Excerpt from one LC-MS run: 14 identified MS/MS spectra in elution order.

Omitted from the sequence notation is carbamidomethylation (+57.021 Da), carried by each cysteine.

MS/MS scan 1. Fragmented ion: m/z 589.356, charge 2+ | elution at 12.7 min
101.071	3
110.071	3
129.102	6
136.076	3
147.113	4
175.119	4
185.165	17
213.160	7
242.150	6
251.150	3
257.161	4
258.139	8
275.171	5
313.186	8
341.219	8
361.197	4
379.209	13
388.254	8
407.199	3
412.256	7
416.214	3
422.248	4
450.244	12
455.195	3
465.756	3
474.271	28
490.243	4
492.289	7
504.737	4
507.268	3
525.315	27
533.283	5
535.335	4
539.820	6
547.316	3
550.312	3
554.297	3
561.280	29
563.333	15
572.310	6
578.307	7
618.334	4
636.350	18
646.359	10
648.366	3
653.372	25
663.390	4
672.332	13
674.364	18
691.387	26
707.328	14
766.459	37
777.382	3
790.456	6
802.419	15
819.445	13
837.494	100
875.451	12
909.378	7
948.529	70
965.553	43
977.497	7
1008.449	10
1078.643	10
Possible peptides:
#1 VLQAIQHIQK [high, 99%]
Fragment assignments: 101.071 is imm. Q, 110.071 is imm. H, 129.102 is y1-H2O+, 147.113 is y1+, 185.165 is a2+, 213.160 is b2+, 242.150 is int(LQ), 251.150 is int(HI), 257.161 is y2-H2O+, 275.171 is y2+, 313.186 is int(LQA), 341.219 is b3+, 379.209 is int(IQH), 388.254 is y3+, 412.256 is b4+, 450.244 is int(AIQH), 492.289 is int(IQHI), 507.268 is int(QHIQ), 525.315 is y4+, 539.820 is y9++, 636.350 is y5-NH3+, 653.372 is y5+, 766.459 is y6+, 790.456 is b7+, 837.494 is y7+, 948.529 is y8-NH3+, 965.553 is y8+, 1078.643 is y9+

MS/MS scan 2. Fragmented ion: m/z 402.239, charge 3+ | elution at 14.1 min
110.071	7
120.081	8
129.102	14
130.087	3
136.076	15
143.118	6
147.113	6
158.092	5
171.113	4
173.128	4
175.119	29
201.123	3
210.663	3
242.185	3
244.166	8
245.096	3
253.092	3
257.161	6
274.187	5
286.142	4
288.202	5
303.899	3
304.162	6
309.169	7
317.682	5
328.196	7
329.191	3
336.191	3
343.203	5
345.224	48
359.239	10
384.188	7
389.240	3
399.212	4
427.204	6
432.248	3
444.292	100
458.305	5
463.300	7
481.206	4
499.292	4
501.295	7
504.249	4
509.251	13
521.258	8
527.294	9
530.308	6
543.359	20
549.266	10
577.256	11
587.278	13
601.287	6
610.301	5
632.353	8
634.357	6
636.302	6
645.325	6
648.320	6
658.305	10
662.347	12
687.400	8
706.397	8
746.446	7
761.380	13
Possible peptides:
#1 LKEQYVVAVR [high, 98%]
Fragment assignments: 136.076 is imm. Y, 143.118 is int(VA-CO), 158.092 is y1-NH3+, 171.113 is int(VA), 175.119 is y1+, 242.185 is b2+, 257.161 is y2-NH3+, 274.187 is y2+, 328.196 is y3-NH3+, 345.224 is y3+, 444.292 is y4+, 499.292 is b4+, 543.359 is y5+, 549.266 is int(KEQY), 634.357 is a5+, 645.325 is b5-NH3+, 662.347 is b5+

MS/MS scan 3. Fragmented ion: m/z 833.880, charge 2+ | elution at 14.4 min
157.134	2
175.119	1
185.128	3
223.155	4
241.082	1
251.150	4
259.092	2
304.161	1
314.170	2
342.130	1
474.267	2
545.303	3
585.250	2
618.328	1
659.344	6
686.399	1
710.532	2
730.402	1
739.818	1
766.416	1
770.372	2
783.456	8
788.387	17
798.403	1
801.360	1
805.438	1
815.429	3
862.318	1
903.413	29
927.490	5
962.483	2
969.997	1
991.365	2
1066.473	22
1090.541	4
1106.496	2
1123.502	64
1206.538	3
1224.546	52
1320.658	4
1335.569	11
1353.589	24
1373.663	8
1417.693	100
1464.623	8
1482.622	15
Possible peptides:
#1 ALEETGYDENAAVER [high, 99%]
Fragment assignments: 157.134 is a2+, 175.119 is y1+, 185.128 is b2+, 241.082 is int(EE-H2O), 259.092 is int(EE), 304.161 is y2+, 314.170 is b3+, 474.267 is y4+, 545.303 is y5+, 659.344 is y6+, 770.372 is y7-H2O+, 788.387 is y7+, 903.413 is y8+, 1066.473 is y9+, 1123.502 is y10+, 1206.538 is y11-H2O+, 1224.546 is y11+, 1335.569 is y12-H2O+, 1353.589 is y12+, 1464.623 is y13-H2O+, 1482.622 is y13+

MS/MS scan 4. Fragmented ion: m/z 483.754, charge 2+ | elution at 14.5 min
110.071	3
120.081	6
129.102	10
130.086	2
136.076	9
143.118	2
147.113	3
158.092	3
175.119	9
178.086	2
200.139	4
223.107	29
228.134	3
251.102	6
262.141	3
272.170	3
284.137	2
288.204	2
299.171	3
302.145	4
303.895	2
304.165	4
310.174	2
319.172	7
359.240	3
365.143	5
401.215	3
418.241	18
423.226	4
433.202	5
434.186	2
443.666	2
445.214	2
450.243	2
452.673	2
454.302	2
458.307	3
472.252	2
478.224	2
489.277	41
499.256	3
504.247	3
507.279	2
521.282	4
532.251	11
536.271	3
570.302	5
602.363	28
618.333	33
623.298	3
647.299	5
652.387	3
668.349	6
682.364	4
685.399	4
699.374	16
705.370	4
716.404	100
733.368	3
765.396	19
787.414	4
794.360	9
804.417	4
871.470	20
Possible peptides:
#1 SYNLAVGSR [high, 99%]
Fragment assignments: 136.076 is imm. Y, 158.092 is y1-NH3+, 175.119 is y1+, 200.139 is int(NL-CO), 223.107 is a2+, 228.134 is int(NL), 251.102 is b2+, 299.171 is int(NLA), 302.145 is y3-NH3+, 319.172 is y3+, 365.143 is b3+, 401.215 is y4-NH3+, 418.241 is y4+, 472.252 is y5-NH3+, 489.277 is y5+, 602.363 is y6+, 699.374 is y7-NH3+, 716.404 is y7+

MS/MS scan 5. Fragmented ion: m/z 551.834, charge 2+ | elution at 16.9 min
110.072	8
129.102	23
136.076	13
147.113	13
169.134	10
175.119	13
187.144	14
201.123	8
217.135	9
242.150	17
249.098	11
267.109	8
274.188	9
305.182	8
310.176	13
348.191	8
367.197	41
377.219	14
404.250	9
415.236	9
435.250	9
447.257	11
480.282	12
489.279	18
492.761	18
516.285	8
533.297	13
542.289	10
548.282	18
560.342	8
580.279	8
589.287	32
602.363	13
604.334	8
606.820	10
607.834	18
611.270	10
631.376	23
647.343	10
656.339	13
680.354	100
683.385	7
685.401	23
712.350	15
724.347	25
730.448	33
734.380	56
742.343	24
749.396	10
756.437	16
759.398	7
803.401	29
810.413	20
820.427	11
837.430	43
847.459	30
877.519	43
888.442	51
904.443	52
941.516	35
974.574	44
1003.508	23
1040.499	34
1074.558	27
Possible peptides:
#1 KPFVAIVGGSK [fairly high, 90%]
Fragment assignments: 129.102 is y1-H2O+, 147.113 is y1+, 348.191 is y4+, 447.257 is y5+, 560.342 is y6+, 631.376 is y7+, 730.448 is y8+, 877.519 is y9+, 974.574 is y10+

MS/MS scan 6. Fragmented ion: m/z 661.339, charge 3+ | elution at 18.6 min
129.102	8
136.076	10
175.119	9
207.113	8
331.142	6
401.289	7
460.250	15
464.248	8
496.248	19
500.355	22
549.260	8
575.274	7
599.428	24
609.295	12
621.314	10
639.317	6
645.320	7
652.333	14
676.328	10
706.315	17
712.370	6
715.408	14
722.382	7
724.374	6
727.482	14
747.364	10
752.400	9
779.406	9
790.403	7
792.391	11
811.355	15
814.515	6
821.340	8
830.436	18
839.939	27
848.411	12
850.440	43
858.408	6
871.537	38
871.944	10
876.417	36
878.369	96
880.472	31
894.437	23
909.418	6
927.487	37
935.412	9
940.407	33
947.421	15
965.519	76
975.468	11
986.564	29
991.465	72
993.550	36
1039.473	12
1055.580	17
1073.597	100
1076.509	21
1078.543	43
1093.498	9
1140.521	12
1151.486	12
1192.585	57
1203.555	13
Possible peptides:
#1 YAGDKM(+15.99)QVSDGSQVVILR [high, 99%]
Fragment assignments: 136.076 is imm. Y, 175.119 is y1+, 207.113 is a2+, 401.289 is y3+, 500.355 is y4+, 599.428 is y5+, 727.482 is y6+, 814.515 is y7+, 871.537 is y8+, 909.418 is b8+, 986.564 is y9+, 1055.580 is y10-H2O+, 1073.597 is y10+

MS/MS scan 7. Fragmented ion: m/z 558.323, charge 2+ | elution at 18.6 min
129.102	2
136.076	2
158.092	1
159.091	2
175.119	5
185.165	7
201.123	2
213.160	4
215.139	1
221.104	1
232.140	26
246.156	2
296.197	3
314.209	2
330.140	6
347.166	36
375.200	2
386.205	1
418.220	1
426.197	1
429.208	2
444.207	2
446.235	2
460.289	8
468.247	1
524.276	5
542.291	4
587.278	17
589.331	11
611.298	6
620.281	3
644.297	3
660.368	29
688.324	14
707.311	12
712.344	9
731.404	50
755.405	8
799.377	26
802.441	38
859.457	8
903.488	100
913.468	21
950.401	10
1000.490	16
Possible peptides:
#1 VLTAAAEITAR [high, 99%]
Fragment assignments: 158.092 is y1-NH3+, 175.119 is y1+, 185.165 is a2+, 213.160 is b2+, 215.139 is int(LT), 246.156 is y2+, 296.197 is b3-H2O+, 314.209 is b3+, 460.289 is y4+, 589.331 is y5+, 660.368 is y6+, 731.404 is y7+, 802.441 is y8+, 903.488 is y9+

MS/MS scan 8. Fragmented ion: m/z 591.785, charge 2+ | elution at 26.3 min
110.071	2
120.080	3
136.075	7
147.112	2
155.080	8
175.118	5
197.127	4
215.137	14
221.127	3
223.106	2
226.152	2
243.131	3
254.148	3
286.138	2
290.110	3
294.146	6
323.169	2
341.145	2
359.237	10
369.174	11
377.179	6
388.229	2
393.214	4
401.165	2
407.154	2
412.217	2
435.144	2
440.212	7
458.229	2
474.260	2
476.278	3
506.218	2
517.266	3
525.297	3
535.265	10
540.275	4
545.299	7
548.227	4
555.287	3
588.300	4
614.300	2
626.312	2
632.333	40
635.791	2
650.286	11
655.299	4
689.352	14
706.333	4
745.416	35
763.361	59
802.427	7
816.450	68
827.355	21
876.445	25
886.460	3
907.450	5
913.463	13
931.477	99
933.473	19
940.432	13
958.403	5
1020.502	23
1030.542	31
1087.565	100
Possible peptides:
#1 EILGDDFVM(+15.99)K [fairly high, 90%]
Fragment assignments: 120.080 is imm. F, 147.112 is y1+, 215.137 is a2+, 243.131 is b2+, 294.146 is y2+, 393.214 is y3+, 476.278 is y4-CH4SO+, 540.275 is y4+, 655.299 is y5+, 706.333 is y6-CH4SO+, 827.355 is y7+, 940.432 is y8+

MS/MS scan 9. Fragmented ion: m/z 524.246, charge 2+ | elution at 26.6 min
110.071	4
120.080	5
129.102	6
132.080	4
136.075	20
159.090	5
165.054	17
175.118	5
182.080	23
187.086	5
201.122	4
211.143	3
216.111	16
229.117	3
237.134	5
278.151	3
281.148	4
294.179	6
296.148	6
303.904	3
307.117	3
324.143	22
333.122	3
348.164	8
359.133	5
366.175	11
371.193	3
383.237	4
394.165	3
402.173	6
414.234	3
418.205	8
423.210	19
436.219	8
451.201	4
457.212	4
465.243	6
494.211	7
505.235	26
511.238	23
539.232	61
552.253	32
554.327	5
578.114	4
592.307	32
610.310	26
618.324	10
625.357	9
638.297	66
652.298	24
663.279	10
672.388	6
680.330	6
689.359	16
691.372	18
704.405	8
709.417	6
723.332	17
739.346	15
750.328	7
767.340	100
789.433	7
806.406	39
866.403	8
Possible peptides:
#1 SQWHVEVY [fairly high, 95%]
Fragment assignments: 110.071 is imm. H, 136.075 is imm. Y, 159.090 is imm. W, 182.080 is y1+, 281.148 is y2+, 348.164 is int(HVE-H2O), 366.175 is int(HVE), 402.173 is b3+, 423.210 is int(WHV), 465.243 is int(HVEV), 511.238 is a4+, 539.232 is b4+, 552.253 is int(WHVE), 638.297 is b5+, 739.346 is a6+, 767.340 is b6+, 866.403 is b7+

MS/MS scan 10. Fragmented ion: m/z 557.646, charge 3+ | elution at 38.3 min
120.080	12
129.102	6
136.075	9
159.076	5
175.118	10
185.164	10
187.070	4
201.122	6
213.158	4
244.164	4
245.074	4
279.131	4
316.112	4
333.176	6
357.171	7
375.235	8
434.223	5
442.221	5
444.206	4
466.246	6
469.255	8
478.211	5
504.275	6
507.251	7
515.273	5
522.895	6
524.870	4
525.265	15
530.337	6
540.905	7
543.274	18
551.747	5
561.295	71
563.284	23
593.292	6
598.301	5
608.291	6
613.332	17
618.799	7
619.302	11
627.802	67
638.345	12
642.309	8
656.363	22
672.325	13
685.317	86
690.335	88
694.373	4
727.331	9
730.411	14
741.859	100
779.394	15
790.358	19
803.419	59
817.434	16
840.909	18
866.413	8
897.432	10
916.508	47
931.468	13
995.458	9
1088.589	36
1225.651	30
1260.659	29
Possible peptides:
#1 LVPTGTSVLIEGELSR [high, 99%]
Fragment assignments: 175.118 is y1+, 185.164 is a2+, 213.158 is b2+, 316.112 is int(EGE), 375.235 is y3+, 444.206 is int(PTGTS), 504.275 is y4+, 543.274 is int(PTGTSV), 561.295 is y5+, 638.345 is b7-H2O+, 656.363 is b7+, 672.325 is y6-H2O+, 690.335 is y6+, 803.419 is y7+, 916.508 is y8+, 1260.659 is y12+

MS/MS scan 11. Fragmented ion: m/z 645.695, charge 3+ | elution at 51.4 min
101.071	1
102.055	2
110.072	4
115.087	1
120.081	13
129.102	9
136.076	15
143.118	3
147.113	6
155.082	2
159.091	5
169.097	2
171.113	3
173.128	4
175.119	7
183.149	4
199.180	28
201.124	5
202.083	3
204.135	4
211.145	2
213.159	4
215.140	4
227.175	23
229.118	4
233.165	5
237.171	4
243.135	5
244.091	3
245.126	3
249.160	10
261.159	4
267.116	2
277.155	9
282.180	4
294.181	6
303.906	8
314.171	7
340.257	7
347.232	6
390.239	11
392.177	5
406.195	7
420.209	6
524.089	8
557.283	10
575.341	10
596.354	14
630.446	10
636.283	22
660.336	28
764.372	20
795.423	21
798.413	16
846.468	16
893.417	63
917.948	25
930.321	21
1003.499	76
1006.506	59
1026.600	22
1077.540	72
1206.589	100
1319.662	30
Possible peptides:
#1 LLLLYLEAIEKTDSEGK [high, 99%]
Fragment assignments: 102.055 is imm. E, 129.102 is y1-H2O+, 136.076 is imm. Y, 147.113 is y1+, 199.180 is a2+, 204.135 is y2+, 215.140 is int(LE-CO), 227.175 is b2+, 243.135 is int(LE), 249.160 is int(LY-CO), 277.155 is int(LY), 314.171 is int(LEA), 340.257 is b3+, 390.239 is int(LLY), 406.195 is int(YLE), 420.209 is y4+, 636.283 is y6+, 660.336 is y12++, 764.372 is y7+, 798.413 is y14++, 893.417 is y8+, 1006.506 is y9+, 1077.540 is y10+, 1206.589 is y11+, 1319.662 is y12+

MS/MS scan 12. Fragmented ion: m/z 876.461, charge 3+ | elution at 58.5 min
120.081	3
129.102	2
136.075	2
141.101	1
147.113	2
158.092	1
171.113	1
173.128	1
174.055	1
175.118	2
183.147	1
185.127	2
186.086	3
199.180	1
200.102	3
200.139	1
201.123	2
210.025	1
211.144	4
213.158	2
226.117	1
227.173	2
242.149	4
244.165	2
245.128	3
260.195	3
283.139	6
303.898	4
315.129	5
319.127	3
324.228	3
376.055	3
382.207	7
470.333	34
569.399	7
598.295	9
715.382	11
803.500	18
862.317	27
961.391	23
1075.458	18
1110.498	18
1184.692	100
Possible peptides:
#1 NAETGEEMVIAQVAPANVSFVPLLK [fairly high, 90%]
Fragment assignments: 120.081 is imm. F, 129.102 is y1-H2O+, 147.113 is y1+, 158.092 is a2+, 171.113 is int(VA), 183.147 is int(PL-CO), 185.127 is int(IA), 186.086 is b2+, 199.180 is int(LL-CO), 200.102 is int(AQ), 211.144 is int(PL), 213.158 is int(VI), 227.173 is int(LL), 260.195 is y2+, 283.139 is int(PAN), 315.129 is b3+, 324.228 is int(PLL), 382.207 is int(PANV), 470.333 is y4+, 569.399 is y5+, 803.500 is y7+, 862.317 is b8+, 961.391 is b9+, 1184.692 is y11+

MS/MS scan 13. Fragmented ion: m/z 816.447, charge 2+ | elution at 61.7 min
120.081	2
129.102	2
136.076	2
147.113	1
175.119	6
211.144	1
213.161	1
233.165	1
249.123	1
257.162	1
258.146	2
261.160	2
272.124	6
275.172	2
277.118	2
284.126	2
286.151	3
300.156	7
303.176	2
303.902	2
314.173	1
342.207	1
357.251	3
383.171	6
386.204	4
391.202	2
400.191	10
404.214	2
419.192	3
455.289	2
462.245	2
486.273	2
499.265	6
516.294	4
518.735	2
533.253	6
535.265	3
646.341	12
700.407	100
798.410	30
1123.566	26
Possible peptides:
#1 AAEFLVIELLEEQK [fairly high, 90%]
Fragment assignments: 120.081 is imm. F, 129.102 is y1-H2O+, 147.113 is y1+, 257.162 is y2-H2O+, 258.146 is y2-NH3+, 272.124 is b3+, 275.172 is y2+, 386.204 is y3-H2O+, 404.214 is y3+, 419.192 is b4+, 533.253 is y4+, 646.341 is y5+

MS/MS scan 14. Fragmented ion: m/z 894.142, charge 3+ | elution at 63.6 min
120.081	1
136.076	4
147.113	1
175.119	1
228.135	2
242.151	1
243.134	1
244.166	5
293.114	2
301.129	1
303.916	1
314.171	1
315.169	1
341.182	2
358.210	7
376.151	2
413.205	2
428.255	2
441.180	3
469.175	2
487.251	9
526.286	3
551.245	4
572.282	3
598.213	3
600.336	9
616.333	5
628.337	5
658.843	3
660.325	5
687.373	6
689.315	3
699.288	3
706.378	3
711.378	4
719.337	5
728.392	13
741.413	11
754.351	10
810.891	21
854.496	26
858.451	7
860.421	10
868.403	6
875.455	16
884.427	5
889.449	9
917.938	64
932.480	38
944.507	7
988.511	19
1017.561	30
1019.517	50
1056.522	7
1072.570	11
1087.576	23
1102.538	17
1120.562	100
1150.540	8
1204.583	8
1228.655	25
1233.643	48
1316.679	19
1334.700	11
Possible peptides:
#1 AKDLAELLYETSLITSGFQLENPK [high, 99%]
Fragment assignments: 120.081 is imm. F, 136.076 is imm. Y, 147.113 is y1+, 242.151 is int(QL), 243.134 is int(EL), 244.166 is y2+, 293.114 is int(YE), 314.171 is int(LAE), 315.169 is b3+, 341.182 is y3-NH3+, 358.210 is y3+, 428.255 is b4+, 487.251 is y4+, 600.336 is y5+, 628.337 is b6+, 658.843 is b12-H2O++, 711.378 is y6-NH3+, 728.392 is y6+, 741.413 is b7+, 854.496 is b8+, 858.451 is y7-NH3+, 875.455 is y7+, 932.480 is y8+, 1017.561 is b9+, 1019.517 is y9+, 1102.538 is y10-H2O+, 1120.562 is y10+, 1233.643 is y11+, 1316.679 is b12-H2O+, 1334.700 is b12+

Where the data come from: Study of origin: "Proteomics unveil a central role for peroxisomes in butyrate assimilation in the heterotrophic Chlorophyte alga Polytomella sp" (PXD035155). The sample material stems from Polytomella sp. SAG 198.80. Conditions of this sample: strain: SAG 198.80; material: cells; medium: HAP medium with acetate (1 gC/L); time: exponential growth phase. Protein digestion was performed with trypsin. Run on Q Exactive HF.